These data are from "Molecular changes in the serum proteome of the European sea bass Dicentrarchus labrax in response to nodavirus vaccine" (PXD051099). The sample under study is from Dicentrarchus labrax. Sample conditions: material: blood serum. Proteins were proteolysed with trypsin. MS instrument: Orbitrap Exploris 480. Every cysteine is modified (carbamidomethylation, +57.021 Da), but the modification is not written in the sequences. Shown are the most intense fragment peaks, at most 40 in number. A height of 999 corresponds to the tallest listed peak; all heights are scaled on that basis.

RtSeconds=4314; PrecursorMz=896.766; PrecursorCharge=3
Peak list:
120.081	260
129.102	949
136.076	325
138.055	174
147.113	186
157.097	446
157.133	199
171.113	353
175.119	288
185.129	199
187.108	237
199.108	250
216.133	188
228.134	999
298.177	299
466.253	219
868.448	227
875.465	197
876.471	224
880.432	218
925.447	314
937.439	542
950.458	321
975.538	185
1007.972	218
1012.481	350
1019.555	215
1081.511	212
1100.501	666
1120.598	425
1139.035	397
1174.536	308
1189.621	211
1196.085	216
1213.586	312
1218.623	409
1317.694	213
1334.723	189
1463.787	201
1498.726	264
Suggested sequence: GVALADFN[+0.9840]GDGKTDIIYGNWNGPHR
Assignment confidence: firm
Alternatives: none
Formula: C119H174N34O38; Matched intensity: 54%; Measured neutral mass: 2687.276 Da
Assigned peaks: y1 +R = 175.119 | y4 +GPH = 466.253 | y8 = 937.439 | y9 +Y = 1100.501 | y10 +I = 1213.586 | y17^2+ = 950.458 | y18^2+ +N[+0.9840] = 1007.972 | y19^2+ +F = 1081.511 | y21^2+ +AD = 1174.536 | b2 +GV = 157.097 | b3 +A = 228.134 | a2 = 129.102 | int(AL-CO) = 157.133 | int(VA) = 171.113 | int(AL) = 185.129 | imm(F) = 120.081 | imm(Y) = 136.076